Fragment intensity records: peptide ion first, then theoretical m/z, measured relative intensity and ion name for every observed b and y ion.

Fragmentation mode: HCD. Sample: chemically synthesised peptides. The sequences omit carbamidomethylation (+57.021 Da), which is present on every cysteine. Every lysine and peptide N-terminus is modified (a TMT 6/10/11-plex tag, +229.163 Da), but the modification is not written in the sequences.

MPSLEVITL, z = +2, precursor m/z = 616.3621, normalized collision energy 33
132.1019(70) y1
233.1496(400) y2
361.2107(120) b1
545.2955(60) b3
658.3796(180) b4
787.4221(999) b5
886.4905(889) b6
999.5746(230) b7

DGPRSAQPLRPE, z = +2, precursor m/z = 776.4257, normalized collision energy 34
245.1132(70) y2
345.1971(80) b1
401.2143(10) y3
519.7802(30) b8(2+)
575.8200(20) y10(2+)
576.3221(30) b9(2+)
604.3307(999) y11(2+)
611.3511(30) y5
654.3727(150) b10(2+)
655.3725(10) b4
702.8991(20) b11(2+)
810.4468(10) y7
897.4789(30) y8
941.5002(20) b7
1207.6542(20) y11

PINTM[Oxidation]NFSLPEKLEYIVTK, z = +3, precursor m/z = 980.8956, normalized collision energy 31
376.2757(30) y1
440.3070(20) b2
477.3234(30) y2
554.3500(20) b3
576.3918(30) y3
655.3976(10) b4
689.4759(20) y4
726.4655(30) y8(2+)
839.5132(100) y10(2+)
852.5392(30) y5
896.0552(20) y11(2+)
924.0105(20) b12(2+)
939.5712(20) y12(2+)
980.5526(480) b13(2+)
981.5818(999) y6
1013.1055(30) y13(2+)
1045.0739(30) b14(2+)
1070.1270(10) y14(2+)
1094.6659(30) y7
1126.6055(30) b15(2+)
1183.1476(30) b16(2+)
1232.6818(20) b17(2+)
1251.1899(30) y17(2+)
1263.6605(30) b9
1678.0192(10) y10

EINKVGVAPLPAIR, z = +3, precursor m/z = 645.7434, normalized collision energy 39
175.1190(809) y1
288.2030(50) y2
359.2128(460) b1
456.2929(260) y4
472.2969(579) b2
521.8367(250) b5(2+)
550.3474(709) b6(2+)
569.3770(30) y5
599.8817(599) b7(2+)
635.4002(999) b8(2+)
666.4297(380) y6
675.4451(70) y11(2+)
683.9266(130) b9(2+)
732.4666(120) y12(2+)
737.4669(240) y7
740.4686(390) b10(2+)
789.0087(150) y13(2+)
824.5135(80) b12(2+)
836.5353(60) y8
881.0555(80) b13(2+)
893.5567(330) y9
943.5977(20) b4
992.6251(130) y10
1042.6661(30) b5
1099.6876(20) b6
1198.7560(10) b7
1269.7931(20) b8

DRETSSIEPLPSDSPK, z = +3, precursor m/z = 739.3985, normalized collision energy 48
237.1679(60) y2(2+)
251.1528(60) b2(2+)
315.6741(50) b3(2+)
345.1971(160) b1
366.1979(30) b4(2+)
376.2757(649) y1
409.7139(80) b5(2+)
453.2299(400) b6(2+)
473.3285(999) y2
501.2982(80) b2
509.7720(120) b7(2+)
560.3605(509) y3
574.2933(200) b8(2+)
622.8196(120) b9(2+)
630.3409(30) b3
675.3875(110) y4
731.3885(20) b4
762.4195(200) y5
818.4205(50) b5
858.4487(20) y14(2+)
859.4723(150) y6
905.4526(160) b6
972.5563(20) y7
1018.5367(30) b7
1147.5792(70) b8

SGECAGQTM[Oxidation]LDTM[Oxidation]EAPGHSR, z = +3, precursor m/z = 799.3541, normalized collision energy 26
175.1190(61) y1
262.1510(123) y2
456.2314(61) y4
501.2271(215) y9(2+)
553.2841(999) y5
558.7405(61) y10(2+)
615.2826(61) y11(2+)
624.3212(246) y6
688.8003(92) y12(2+)
734.3340(154) b5
739.3242(108) y13(2+)
753.3638(123) y7
791.3555(184) b6
900.3992(77) y8
919.4141(307) b7
1001.4469(169) y9
1020.4618(138) b8
1067.9557(108) b18(2+)
1116.4739(169) y10
1167.4972(92) b9
1229.5579(154) y11
1280.5813(61) b10
1395.6082(61) b11

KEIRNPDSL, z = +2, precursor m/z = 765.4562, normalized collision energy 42
431.2137(236) y4
493.3316(559) b4(2+)
550.3530(301) b5(2+)
587.4281(376) b1
598.8794(140) b6(2+)
656.3929(999) b7(2+)
699.9089(183) b8(2+)
701.3577(193) y6
716.4707(516) b2
814.4418(462) y7
829.5547(140) b3

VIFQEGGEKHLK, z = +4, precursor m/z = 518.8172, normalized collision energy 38
245.1835(20) y2(2+)
313.7130(130) y3(2+)
328.5637(60) y4(3+)
329.2386(360) b1
376.2757(679) y1
390.5851(60) y6(3+)
409.5922(180) y7(3+)
442.3227(999) b2
452.6064(60) y8(3+)
489.3598(470) y2
492.3419(190) y4(2+)
528.6364(50) b10(3+)
544.3154(60) y10(3+)
556.8632(70) y5(2+)
566.3311(30) b11(3+)
582.0101(20) y11(3+)
585.3740(250) y6(2+)
589.3911(619) b3
613.8847(839) y7(2+)
626.4187(170) y3
678.4060(569) y8(2+)
717.4497(240) b4
723.9215(170) b9(2+)
742.4353(110) y9(2+)
815.9695(30) y10(2+)
846.4922(50) b5

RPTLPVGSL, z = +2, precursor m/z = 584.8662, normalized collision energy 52
132.1019(903) y1
219.1339(457) y2
276.1554(36) y3
349.2315(217) b4(2+)
386.2713(999) b1
397.7579(722) b5(2+)
447.2921(60) b6(2+)
472.2766(96) y5
475.8029(24) b7(2+)
483.3241(108) b2
584.3718(277) b3
697.4558(217) b4
794.5086(24) b5
893.5770(12) b6

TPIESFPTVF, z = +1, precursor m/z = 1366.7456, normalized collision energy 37
166.0863(10) y1
265.1547(40) y2
331.2179(999) b1
428.2707(40) b2
463.2551(80) y4
541.3547(290) b3
610.3235(10) y5
670.3973(829) b4
757.4293(649) b5
904.4977(150) b6
1001.5505(20) b7
1102.5981(30) b8